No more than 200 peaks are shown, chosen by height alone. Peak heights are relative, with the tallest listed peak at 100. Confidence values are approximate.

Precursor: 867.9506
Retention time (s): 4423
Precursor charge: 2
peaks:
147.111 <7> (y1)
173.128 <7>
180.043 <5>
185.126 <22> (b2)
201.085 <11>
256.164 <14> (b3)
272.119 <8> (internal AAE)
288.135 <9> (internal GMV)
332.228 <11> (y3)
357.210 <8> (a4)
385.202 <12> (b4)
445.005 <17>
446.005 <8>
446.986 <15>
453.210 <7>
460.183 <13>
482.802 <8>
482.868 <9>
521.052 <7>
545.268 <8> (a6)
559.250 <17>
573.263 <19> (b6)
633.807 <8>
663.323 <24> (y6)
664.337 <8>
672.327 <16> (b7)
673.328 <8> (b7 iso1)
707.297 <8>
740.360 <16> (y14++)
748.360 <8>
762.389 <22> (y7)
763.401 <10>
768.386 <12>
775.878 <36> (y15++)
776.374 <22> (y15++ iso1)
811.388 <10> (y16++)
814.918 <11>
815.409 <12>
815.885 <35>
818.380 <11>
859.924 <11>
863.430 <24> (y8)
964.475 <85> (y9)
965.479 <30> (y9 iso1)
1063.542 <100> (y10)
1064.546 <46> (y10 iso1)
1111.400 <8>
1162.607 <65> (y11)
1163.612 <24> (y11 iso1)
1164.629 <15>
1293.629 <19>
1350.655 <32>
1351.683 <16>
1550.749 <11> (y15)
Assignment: IAAEGMVVTTVSEDGKK
Confidence in the match: 0.99
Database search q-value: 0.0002; Protein: Elongation factor Ts (tsf, C0D9G5); Neutral mass: 1733.887 Da

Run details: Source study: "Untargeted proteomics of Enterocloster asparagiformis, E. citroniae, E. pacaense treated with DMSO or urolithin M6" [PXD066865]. Experimental condition: material: cell lysate; treatment: vehicle (DMSO); time: 4 h. The digestion used trypsin. For these measurements the instrument was Orbitrap Fusion.